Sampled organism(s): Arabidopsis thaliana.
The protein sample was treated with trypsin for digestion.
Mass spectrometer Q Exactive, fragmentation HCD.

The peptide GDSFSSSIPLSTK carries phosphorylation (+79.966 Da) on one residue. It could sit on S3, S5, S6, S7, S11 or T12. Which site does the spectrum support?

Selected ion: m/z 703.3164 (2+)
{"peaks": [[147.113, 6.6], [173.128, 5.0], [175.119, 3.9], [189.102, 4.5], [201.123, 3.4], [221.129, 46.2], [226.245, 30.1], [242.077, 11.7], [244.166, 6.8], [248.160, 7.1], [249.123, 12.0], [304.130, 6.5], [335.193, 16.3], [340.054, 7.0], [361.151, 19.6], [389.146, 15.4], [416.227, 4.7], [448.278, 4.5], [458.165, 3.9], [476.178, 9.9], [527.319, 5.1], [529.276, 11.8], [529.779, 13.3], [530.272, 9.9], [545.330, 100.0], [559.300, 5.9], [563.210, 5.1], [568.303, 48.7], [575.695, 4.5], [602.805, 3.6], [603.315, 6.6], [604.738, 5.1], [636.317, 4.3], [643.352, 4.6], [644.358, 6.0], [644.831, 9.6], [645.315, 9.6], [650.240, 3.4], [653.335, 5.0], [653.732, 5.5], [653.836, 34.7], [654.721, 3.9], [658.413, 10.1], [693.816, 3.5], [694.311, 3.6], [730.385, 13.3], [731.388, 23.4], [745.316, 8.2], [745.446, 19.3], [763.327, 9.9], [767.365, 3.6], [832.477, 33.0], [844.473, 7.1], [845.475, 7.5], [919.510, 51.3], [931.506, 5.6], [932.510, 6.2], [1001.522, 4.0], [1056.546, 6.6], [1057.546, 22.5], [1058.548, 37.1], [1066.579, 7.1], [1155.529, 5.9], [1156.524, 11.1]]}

S3 is the site: GDS(ph)FSSSIPLSTK. When tested against b3 at 340.054, y9 at 919.510 and y10 at 1066.579, the placement at S3 holds and the placement at S5 does not. For y8 at 832.477, y9 at 919.510 and y10 at 1066.579, S3 gives a match and placement on S6 gives none. Fits S3, not S7: y7 at 745.446, y8 at 832.477 and y9 at 919.510.

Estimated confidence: 99%
Assigned peaks:
545.330: y5
919.510: y9
568.303: y11-H3PO4 2+
832.477: y8
745.446: y7
335.193: y3
389.146: b4-H3PO4
242.077: b3-H3PO4
658.413: y6
763.327: b8-H3PO4
476.178: b5-H3PO4
1066.579: y10
248.160: y2
340.054: b3
147.113: y1
527.319: y5-H2O
563.210: b6-H3PO4
173.128: internal-SI-CO
448.278: y4
694.311: prec-H2O 2+
201.123: internal-SI
650.240: b7-H3PO4